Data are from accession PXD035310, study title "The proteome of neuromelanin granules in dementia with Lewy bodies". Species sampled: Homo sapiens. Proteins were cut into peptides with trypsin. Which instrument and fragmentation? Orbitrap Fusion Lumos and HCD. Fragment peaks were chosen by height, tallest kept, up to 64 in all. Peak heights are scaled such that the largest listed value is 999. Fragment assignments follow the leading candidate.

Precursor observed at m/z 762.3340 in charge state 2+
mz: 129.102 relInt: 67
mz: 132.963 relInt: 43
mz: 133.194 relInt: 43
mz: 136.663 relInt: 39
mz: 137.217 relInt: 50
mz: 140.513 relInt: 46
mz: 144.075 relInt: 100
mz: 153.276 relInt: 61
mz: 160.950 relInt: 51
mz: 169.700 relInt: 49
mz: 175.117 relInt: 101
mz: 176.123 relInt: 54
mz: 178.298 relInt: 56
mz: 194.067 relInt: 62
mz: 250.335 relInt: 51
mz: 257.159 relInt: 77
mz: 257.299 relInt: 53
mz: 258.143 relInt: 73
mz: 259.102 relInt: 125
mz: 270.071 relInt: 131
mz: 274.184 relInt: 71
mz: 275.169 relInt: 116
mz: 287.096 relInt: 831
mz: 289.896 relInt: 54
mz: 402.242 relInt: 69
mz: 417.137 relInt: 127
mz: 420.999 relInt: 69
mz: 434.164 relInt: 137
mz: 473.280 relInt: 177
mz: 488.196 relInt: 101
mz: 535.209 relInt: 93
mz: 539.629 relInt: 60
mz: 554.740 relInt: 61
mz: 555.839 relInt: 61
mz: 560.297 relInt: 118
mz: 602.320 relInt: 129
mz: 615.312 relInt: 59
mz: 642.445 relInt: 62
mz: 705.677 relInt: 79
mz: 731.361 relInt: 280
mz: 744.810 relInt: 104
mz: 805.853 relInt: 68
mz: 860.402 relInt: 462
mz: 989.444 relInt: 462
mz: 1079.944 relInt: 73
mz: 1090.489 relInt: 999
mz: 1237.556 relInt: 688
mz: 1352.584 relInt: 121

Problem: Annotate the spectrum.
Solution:
175.12,y1 +R
274.18,y2 +V
402.24,y3 +Q
473.28,y4 +A
602.32,y5 +E
731.36,y6 +E
860.40,y7 +E
989.44,y8 +E
1090.49,y9 +T
1237.56,y10 +F
1352.58,y11 +D
287.10,b2 +[Carbamidomethyl]-ND
434.16,b3 +F
535.21,b4 +T
257.16,y2-NH3
270.07,b2-NH3
417.14,b3-NH3
144.08,a1
259.10,a2

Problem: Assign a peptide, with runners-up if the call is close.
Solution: [Carbamidomethyl]-NDFTEEEEAQVR
How sure: 85%
Could also be: something unlisted [15%]

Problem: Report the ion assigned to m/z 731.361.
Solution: The peak at m/z 731.361 is assigned to y6, which represents the last 6 residues (EEAQVR), charge 1+.

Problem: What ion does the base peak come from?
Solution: What appears at m/z 1090.489 is y9, namely the last 9 residues (TEEEEAQVR), charge 1+.

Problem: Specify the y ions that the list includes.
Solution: y1, y2, y3, y4, y5, y6, y7, y8, y9, y10 and y11.